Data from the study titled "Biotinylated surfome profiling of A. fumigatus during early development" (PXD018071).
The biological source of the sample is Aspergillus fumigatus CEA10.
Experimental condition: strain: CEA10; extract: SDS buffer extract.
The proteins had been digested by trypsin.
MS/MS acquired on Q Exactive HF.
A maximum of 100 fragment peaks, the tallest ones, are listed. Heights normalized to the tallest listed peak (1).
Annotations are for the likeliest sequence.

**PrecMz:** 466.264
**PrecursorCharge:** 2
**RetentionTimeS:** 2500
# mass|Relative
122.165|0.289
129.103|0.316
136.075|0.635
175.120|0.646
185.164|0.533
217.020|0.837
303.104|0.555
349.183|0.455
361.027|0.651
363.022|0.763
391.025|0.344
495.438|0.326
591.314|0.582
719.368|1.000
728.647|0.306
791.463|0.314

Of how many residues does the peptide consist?
The peptide has 8 residues.

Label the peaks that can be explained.
- 175.120: y1
- 185.164: a2
- 349.183: y3
- 591.314: y5
- 719.368: y6

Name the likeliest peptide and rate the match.
LVQEISSR
Confidence in the match: 95%

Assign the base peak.
At m/z 719.368: y6, corresponding to the last 6 residues (QEISSR), charge 1+.

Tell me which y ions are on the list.
y1, y3, y5 and y6.

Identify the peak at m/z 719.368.
The peak at m/z 719.368 comes from y6, that is, the last 6 residues (QEISSR), charge 1+.

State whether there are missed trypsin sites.
It has none.